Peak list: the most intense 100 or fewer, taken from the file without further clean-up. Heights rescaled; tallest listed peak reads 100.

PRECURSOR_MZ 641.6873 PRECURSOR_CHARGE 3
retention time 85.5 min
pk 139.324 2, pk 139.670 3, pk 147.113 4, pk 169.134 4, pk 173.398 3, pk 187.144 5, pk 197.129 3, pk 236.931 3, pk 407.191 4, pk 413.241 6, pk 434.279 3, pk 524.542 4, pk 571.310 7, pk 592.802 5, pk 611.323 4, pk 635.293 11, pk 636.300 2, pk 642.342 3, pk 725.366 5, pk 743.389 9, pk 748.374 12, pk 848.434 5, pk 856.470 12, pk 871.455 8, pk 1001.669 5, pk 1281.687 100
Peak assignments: y1 (147.113) | PV-CO internal (169.134) | PV internal (197.129) | y6 (571.310) | b6-H2O (725.366) | b6 (743.389) | b7 (856.470) | y10 (871.455) | b12 (1281.687)
Putative peptide: EVRAWTIPVGATAPQAAGK - 90%
PTMs: none | Molecular formula: C86H139N25O25 | Explained intensity: 65% | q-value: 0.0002 | Neutral mass: 1922.040 Da | Stretches of unproven order: E1-T6, P8-V9, G10-T12, P14-G18

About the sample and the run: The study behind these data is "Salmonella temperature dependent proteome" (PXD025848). Sample species: Salmonella enterica subsp. enterica serovar Typhimurium str. 14028S. Sample details: strain: 14028s (NCTC 12023); genotype: wild type; material: whole cell lysate; treatment: growth temperature 20 °C; medium: LB medium. Digestion was done with trypsin. Instrument for these spectra: Q Exactive.